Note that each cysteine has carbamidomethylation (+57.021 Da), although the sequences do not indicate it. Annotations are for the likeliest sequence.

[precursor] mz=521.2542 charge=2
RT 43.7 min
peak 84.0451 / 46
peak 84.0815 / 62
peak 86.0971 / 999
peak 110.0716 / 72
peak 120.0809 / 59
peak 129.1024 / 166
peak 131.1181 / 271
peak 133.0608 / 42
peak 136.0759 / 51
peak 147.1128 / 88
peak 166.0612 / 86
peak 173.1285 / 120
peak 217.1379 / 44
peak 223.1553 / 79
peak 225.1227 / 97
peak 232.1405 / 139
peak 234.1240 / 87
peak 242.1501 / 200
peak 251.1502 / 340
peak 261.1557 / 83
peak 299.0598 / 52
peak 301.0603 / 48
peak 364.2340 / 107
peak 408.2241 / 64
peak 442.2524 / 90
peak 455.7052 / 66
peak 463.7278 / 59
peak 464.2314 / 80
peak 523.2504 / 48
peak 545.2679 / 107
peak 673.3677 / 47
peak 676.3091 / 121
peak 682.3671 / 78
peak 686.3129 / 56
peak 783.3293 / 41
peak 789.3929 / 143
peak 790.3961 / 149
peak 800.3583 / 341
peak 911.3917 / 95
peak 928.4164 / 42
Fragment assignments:
  84.0451 imm. Q-NH3
  84.0815 imm. K-NH3
  86.0971 imm. L/I
  120.0809 imm. F
  129.1024 y1-H2O
  136.0759 imm. Y
  147.1128 y1
  225.1227 b2-NH3
  242.1501 b2
  261.1557 y2
  408.2241 y3
  455.7052 y7-H2O²⁺
  523.2504 y4
  686.3129 y5
  783.3293 y6-NH3
  800.3583 y6
  911.3917 y7-NH3
  928.4164 y7
Rank 1: LQNYDFNK
Posterior probability: 99%
Formula: C47H68N12O15
Precursor error: +1.1 ppm
Share of listed intensity explained: 52%
Bonds covered: 7 of 7
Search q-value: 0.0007
Protein match: Rme-1 (WBGene00115983, A0A2A6C956)
Observed mass: 1040.494 Da
Order taken from the database: none

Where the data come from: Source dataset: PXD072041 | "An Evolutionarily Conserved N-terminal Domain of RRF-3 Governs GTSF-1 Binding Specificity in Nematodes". Species listed for the study: Caenorhabditis briggsae and Pristionchus pacificus. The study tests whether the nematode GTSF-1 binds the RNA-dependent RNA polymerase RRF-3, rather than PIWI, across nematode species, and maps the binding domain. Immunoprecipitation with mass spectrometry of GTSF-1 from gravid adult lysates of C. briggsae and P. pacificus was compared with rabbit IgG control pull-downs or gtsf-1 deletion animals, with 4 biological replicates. Sample conditions: material: whole animals (gravid adults); genotype: wild type; treatment: IgG control (rabbit IgG); time: adult; extract: immunoprecipitation. Protein digestion was performed with trypsin. Instrument and fragmentation method: Q Exactive Plus, HCD.